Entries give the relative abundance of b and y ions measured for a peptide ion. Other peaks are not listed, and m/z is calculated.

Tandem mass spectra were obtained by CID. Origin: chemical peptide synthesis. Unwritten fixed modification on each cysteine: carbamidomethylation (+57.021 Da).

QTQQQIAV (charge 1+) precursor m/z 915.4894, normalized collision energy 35
MZ:358.172, rel_int:44, annotation:b3
MZ:430.266, rel_int:11, annotation:y4
MZ:486.231, rel_int:100, annotation:b4
MZ:558.325, rel_int:44, annotation:y5
MZ:614.289, rel_int:189, annotation:b5
MZ:686.383, rel_int:78, annotation:y6
MZ:727.373, rel_int:999, annotation:b6
MZ:798.410, rel_int:810, annotation:b7

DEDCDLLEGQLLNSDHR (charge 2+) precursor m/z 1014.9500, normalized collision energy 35
MZ:312.178, rel_int:310, annotation:y2
MZ:360.104, rel_int:30, annotation:b3
MZ:427.205, rel_int:60, annotation:y3
MZ:514.237, rel_int:130, annotation:y4
MZ:520.134, rel_int:20, annotation:b4
MZ:584.789, rel_int:10, annotation:y10++
MZ:628.280, rel_int:380, annotation:y5
MZ:635.161, rel_int:100, annotation:b5
MZ:697.873, rel_int:190, annotation:y12++
MZ:741.364, rel_int:410, annotation:y6
MZ:748.245, rel_int:250, annotation:b6
MZ:755.386, rel_int:50, annotation:y13++
MZ:835.402, rel_int:470, annotation:y14++
MZ:854.448, rel_int:410, annotation:y7
MZ:861.329, rel_int:200, annotation:b7
MZ:892.915, rel_int:220, annotation:y15++
MZ:927.894, rel_int:20, annotation:b16++
MZ:957.437, rel_int:519, annotation:y16++
MZ:982.506, rel_int:450, annotation:y8
MZ:990.372, rel_int:240, annotation:b8
MZ:1039.528, rel_int:999, annotation:y9
MZ:1047.394, rel_int:40, annotation:b9
MZ:1168.571, rel_int:879, annotation:y10
MZ:1175.452, rel_int:120, annotation:b10
MZ:1281.655, rel_int:470, annotation:y11
MZ:1288.536, rel_int:280, annotation:b11
MZ:1394.739, rel_int:260, annotation:y12
MZ:1401.620, rel_int:180, annotation:b12
MZ:1509.766, rel_int:50, annotation:y13
MZ:1515.663, rel_int:30, annotation:b13
MZ:1602.695, rel_int:40, annotation:b14
MZ:1717.722, rel_int:60, annotation:b15
MZ:1854.781, rel_int:90, annotation:b16

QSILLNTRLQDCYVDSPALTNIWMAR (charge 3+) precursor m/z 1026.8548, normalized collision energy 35
MZ:377.197, rel_int:92, annotation:y3
MZ:442.266, rel_int:19, annotation:b4
MZ:446.229, rel_int:19, annotation:y7++
MZ:520.317, rel_int:37, annotation:b9++
MZ:538.289, rel_int:111, annotation:y9++
MZ:555.350, rel_int:37, annotation:b5
MZ:563.276, rel_int:240, annotation:y4
MZ:584.346, rel_int:19, annotation:b10++
MZ:586.816, rel_int:204, annotation:y10++
MZ:630.332, rel_int:55, annotation:y11++
MZ:641.859, rel_int:37, annotation:b11++
MZ:669.393, rel_int:37, annotation:b6
MZ:676.360, rel_int:74, annotation:y5
MZ:687.845, rel_int:37, annotation:y12++
MZ:721.875, rel_int:92, annotation:b12++
MZ:737.380, rel_int:37, annotation:y13++
MZ:790.403, rel_int:296, annotation:y6
MZ:803.406, rel_int:185, annotation:b13++
MZ:818.911, rel_int:37, annotation:y14++
MZ:852.941, rel_int:204, annotation:b14++
MZ:891.451, rel_int:647, annotation:y7
MZ:898.927, rel_int:74, annotation:y15++
MZ:910.454, rel_int:314, annotation:b15++
MZ:926.542, rel_int:148, annotation:b8
MZ:953.970, rel_int:389, annotation:b16++
MZ:956.440, rel_int:55, annotation:y16++
MZ:1002.496, rel_int:204, annotation:b17++
MZ:1004.535, rel_int:333, annotation:y8
MZ:1038.015, rel_int:74, annotation:b18++
MZ:1039.626, rel_int:92, annotation:b9
MZ:1075.572, rel_int:148, annotation:y9
MZ:1077.011, rel_int:148, annotation:y18++
MZ:1094.557, rel_int:204, annotation:b19++
MZ:1145.081, rel_int:130, annotation:b20++
MZ:1167.684, rel_int:130, annotation:b10
MZ:1172.625, rel_int:999, annotation:y10
MZ:1205.586, rel_int:111, annotation:y20++
MZ:1258.644, rel_int:92, annotation:b22++
MZ:1259.656, rel_int:666, annotation:y11
MZ:1262.607, rel_int:204, annotation:y21++
MZ:1282.711, rel_int:130, annotation:b11
MZ:1319.149, rel_int:204, annotation:y22++
MZ:1351.684, rel_int:130, annotation:b23++
MZ:1374.683, rel_int:574, annotation:y12
MZ:1375.691, rel_int:370, annotation:y23++
MZ:1417.204, rel_int:111, annotation:b24++
MZ:1432.233, rel_int:37, annotation:y24++
MZ:1442.742, rel_int:37, annotation:b12
MZ:1452.723, rel_int:111, annotation:b25++
MZ:1473.752, rel_int:92, annotation:y13
MZ:1475.749, rel_int:74, annotation:y25++
MZ:1605.805, rel_int:55, annotation:b13
MZ:1636.815, rel_int:37, annotation:y14
MZ:1704.874, rel_int:19, annotation:b14
MZ:1796.846, rel_int:55, annotation:y15
MZ:1819.901, rel_int:55, annotation:b15
MZ:1906.933, rel_int:92, annotation:b16

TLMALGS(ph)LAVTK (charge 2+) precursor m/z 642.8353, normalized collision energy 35
MZ:215.139, rel_int:180, annotation:b2
MZ:248.160, rel_int:240, annotation:y2
MZ:346.180, rel_int:150, annotation:b3
MZ:347.229, rel_int:280, annotation:y3
MZ:378.189, rel_int:40, annotation:y7++
MZ:417.217, rel_int:260, annotation:b4
MZ:418.266, rel_int:290, annotation:y4
MZ:434.731, rel_int:50, annotation:y8++
MZ:470.249, rel_int:30, annotation:y9++
MZ:530.301, rel_int:420, annotation:b5
MZ:531.350, rel_int:180, annotation:y5
MZ:535.769, rel_int:999, annotation:y10++
MZ:587.322, rel_int:180, annotation:b6
MZ:592.311, rel_int:50, annotation:y11++
MZ:698.348, rel_int:170, annotation:y6
MZ:754.320, rel_int:30, annotation:b7
MZ:755.370, rel_int:979, annotation:y7
MZ:867.405, rel_int:20, annotation:b8
MZ:868.454, rel_int:440, annotation:y8
MZ:938.442, rel_int:90, annotation:b9
MZ:939.491, rel_int:829, annotation:y9
MZ:1037.510, rel_int:90, annotation:b10
MZ:1070.532, rel_int:330, annotation:y10
MZ:1138.558, rel_int:80, annotation:b11

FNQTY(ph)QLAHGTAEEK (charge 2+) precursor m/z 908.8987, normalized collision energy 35
MZ:262.119, rel_int:10, annotation:b2
MZ:276.155, rel_int:90, annotation:y2
MZ:390.177, rel_int:60, annotation:b3
MZ:405.198, rel_int:60, annotation:y3
MZ:476.235, rel_int:140, annotation:y4
MZ:491.225, rel_int:40, annotation:b4
MZ:577.283, rel_int:100, annotation:y5
MZ:620.761, rel_int:20, annotation:b10++
MZ:634.304, rel_int:769, annotation:y6
MZ:663.790, rel_int:30, annotation:y11++
MZ:671.285, rel_int:60, annotation:b11++
MZ:706.803, rel_int:30, annotation:b12++
MZ:714.314, rel_int:150, annotation:y12++
MZ:734.255, rel_int:60, annotation:b5
MZ:771.363, rel_int:999, annotation:y7
MZ:778.343, rel_int:150, annotation:y13++
MZ:835.365, rel_int:330, annotation:y14++
MZ:835.846, rel_int:140, annotation:b14++
MZ:842.400, rel_int:659, annotation:y8
MZ:862.313, rel_int:100, annotation:b6
MZ:955.484, rel_int:330, annotation:y9
MZ:975.397, rel_int:110, annotation:b7
MZ:1046.434, rel_int:170, annotation:b8
MZ:1083.543, rel_int:260, annotation:y10
MZ:1183.493, rel_int:490, annotation:b9
MZ:1240.515, rel_int:110, annotation:b10
MZ:1326.573, rel_int:220, annotation:y11
MZ:1341.562, rel_int:60, annotation:b11
MZ:1412.599, rel_int:120, annotation:b12
MZ:1427.620, rel_int:210, annotation:y12
MZ:1541.642, rel_int:320, annotation:b13
MZ:1670.685, rel_int:110, annotation:b14

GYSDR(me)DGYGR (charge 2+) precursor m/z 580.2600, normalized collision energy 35
MZ:175.119, rel_int:50, annotation:y1
MZ:221.092, rel_int:20, annotation:b2
MZ:232.140, rel_int:20, annotation:y2
MZ:297.138, rel_int:10, annotation:b5++
MZ:308.124, rel_int:40, annotation:b3
MZ:354.651, rel_int:20, annotation:b6++
MZ:369.188, rel_int:949, annotation:y6++
MZ:383.162, rel_int:30, annotation:b7++
MZ:395.204, rel_int:40, annotation:y3
MZ:423.151, rel_int:20, annotation:b4
MZ:426.702, rel_int:70, annotation:y7++
MZ:452.225, rel_int:999, annotation:y4
MZ:464.693, rel_int:20, annotation:b8++
MZ:470.218, rel_int:50, annotation:y8++
MZ:493.204, rel_int:30, annotation:b9++
MZ:567.252, rel_int:190, annotation:y5
MZ:593.268, rel_int:30, annotation:b5
MZ:708.295, rel_int:869, annotation:b6
MZ:737.369, rel_int:50, annotation:y6
MZ:765.316, rel_int:40, annotation:b7
MZ:928.380, rel_int:90, annotation:b8
MZ:985.401, rel_int:160, annotation:b9

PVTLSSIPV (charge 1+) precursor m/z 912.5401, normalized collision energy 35
MZ:411.260, rel_int:61, annotation:b4
MZ:498.292, rel_int:151, annotation:b5
MZ:502.287, rel_int:61, annotation:y5
MZ:585.324, rel_int:182, annotation:b6
MZ:698.408, rel_int:999, annotation:b7
MZ:795.461, rel_int:61, annotation:b8

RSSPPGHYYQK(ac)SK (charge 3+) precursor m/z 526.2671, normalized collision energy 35
MZ:214.616, rel_int:30, annotation:b4++
MZ:234.145, rel_int:40, annotation:y2
MZ:244.140, rel_int:20, annotation:b2
MZ:331.172, rel_int:110, annotation:b3
MZ:360.183, rel_int:999, annotation:b7++
MZ:404.250, rel_int:110, annotation:y3
MZ:428.225, rel_int:240, annotation:b4
MZ:429.721, rel_int:60, annotation:y6++
MZ:441.714, rel_int:410, annotation:b8++
MZ:498.251, rel_int:420, annotation:y7++
MZ:532.309, rel_int:90, annotation:y4
MZ:575.288, rel_int:20, annotation:y9++
MZ:582.299, rel_int:949, annotation:b6
MZ:587.275, rel_int:90, annotation:b10++
MZ:623.814, rel_int:100, annotation:y10++
MZ:667.330, rel_int:40, annotation:y11++
MZ:672.328, rel_int:220, annotation:b11++
MZ:695.372, rel_int:899, annotation:y5
MZ:710.846, rel_int:50, annotation:y12++
MZ:715.844, rel_int:200, annotation:b12++
MZ:719.358, rel_int:270, annotation:b7
MZ:858.436, rel_int:889, annotation:y6
MZ:882.422, rel_int:40, annotation:b8
MZ:995.495, rel_int:30, annotation:y7
MZ:1045.485, rel_int:10, annotation:b9
MZ:1052.516, rel_int:40, annotation:y8
MZ:1149.569, rel_int:20, annotation:y9

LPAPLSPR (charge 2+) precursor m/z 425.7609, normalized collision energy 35
MZ:211.144, rel_int:220, annotation:b2
MZ:272.172, rel_int:20, annotation:y2
MZ:282.181, rel_int:230, annotation:b3
MZ:285.174, rel_int:340, annotation:y5++
MZ:320.692, rel_int:210, annotation:y6++
MZ:359.204, rel_int:60, annotation:y3
MZ:369.219, rel_int:999, annotation:y7++
MZ:379.234, rel_int:20, annotation:b4
MZ:472.288, rel_int:70, annotation:y4
MZ:492.318, rel_int:10, annotation:b5
MZ:569.341, rel_int:739, annotation:y5
MZ:640.378, rel_int:380, annotation:y6
MZ:737.430, rel_int:60, annotation:y7

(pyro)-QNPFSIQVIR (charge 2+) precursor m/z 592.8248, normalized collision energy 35
MZ:175.119, rel_int:90, annotation:y1
MZ:288.203, rel_int:240, annotation:y2
MZ:323.135, rel_int:50, annotation:b3
MZ:387.271, rel_int:280, annotation:y3
MZ:470.203, rel_int:250, annotation:b4
MZ:480.287, rel_int:619, annotation:y8++
MZ:515.330, rel_int:999, annotation:y4
MZ:537.309, rel_int:20, annotation:y9++
MZ:557.235, rel_int:180, annotation:b5
MZ:628.414, rel_int:240, annotation:y5
MZ:670.320, rel_int:170, annotation:b6
MZ:715.446, rel_int:260, annotation:y6
MZ:798.378, rel_int:50, annotation:b7
MZ:862.515, rel_int:20, annotation:y7
MZ:897.446, rel_int:260, annotation:b8
MZ:1010.531, rel_int:320, annotation:b9

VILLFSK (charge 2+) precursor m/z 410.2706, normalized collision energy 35
MZ:213.160, rel_int:280, annotation:b2
MZ:326.244, rel_int:50, annotation:b3
MZ:381.213, rel_int:60, annotation:y3
MZ:439.328, rel_int:20, annotation:b4
MZ:494.297, rel_int:90, annotation:y4
MZ:607.381, rel_int:999, annotation:y5
MZ:720.465, rel_int:30, annotation:y6

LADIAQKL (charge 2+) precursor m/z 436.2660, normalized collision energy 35
MZ:132.102, rel_int:100, annotation:y1
MZ:185.128, rel_int:340, annotation:b2
MZ:260.197, rel_int:180, annotation:y2
MZ:300.155, rel_int:260, annotation:b3
MZ:344.205, rel_int:20, annotation:y6++
MZ:370.719, rel_int:360, annotation:b7++
MZ:379.724, rel_int:330, annotation:y7++
MZ:388.255, rel_int:160, annotation:y3
MZ:413.239, rel_int:749, annotation:b4
MZ:459.293, rel_int:460, annotation:y4
MZ:484.277, rel_int:230, annotation:b5
MZ:572.377, rel_int:180, annotation:y5
MZ:612.335, rel_int:170, annotation:b6
MZ:687.404, rel_int:999, annotation:y6
MZ:740.430, rel_int:280, annotation:b7
MZ:758.441, rel_int:150, annotation:y7